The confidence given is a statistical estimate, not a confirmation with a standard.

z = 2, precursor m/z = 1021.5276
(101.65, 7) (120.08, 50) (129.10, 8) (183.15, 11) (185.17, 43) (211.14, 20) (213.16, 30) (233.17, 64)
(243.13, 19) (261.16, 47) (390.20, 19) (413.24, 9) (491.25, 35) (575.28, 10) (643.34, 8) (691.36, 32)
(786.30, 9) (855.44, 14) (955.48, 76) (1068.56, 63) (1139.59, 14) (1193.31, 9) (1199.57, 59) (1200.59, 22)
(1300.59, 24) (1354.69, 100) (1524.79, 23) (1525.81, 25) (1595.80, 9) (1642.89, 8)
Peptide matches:
1) FLEGAGLSQAITYSLTNEK | 0.99
Modifications: none; Formula: C91H144N22O31; Precursor mass error: +1.9 ppm; Matched intensity: 66%; Protein: Phenylalanine--tRNA ligase beta subunit (pheT, P17922); Location: 509-527; Taxon: Bacillus subtilis
Matched peaks: 491.25 y4 | 691.36 y6 +SL | 955.48 y8 +TY | 1068.56 y9 +I | 1139.59 y10 +A | 1354.69 y12 +SQ | 1524.79 y14 +GL | 1595.80 y15 +A | 261.16 b2 +FL | 390.20 b3 +E | 575.28 b6 +GAG | 129.10 y1-H2O | 233.17 a2 | 243.13 internal-LE | 120.08 imm. F

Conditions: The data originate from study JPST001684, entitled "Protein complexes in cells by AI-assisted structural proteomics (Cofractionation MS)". The sample was prepared from Bacillus subtilis subsp. subtilis str. 168. Conditions of this sample: strain: 168. Digestion enzyme: trypsin. Spectra from Q Exactive.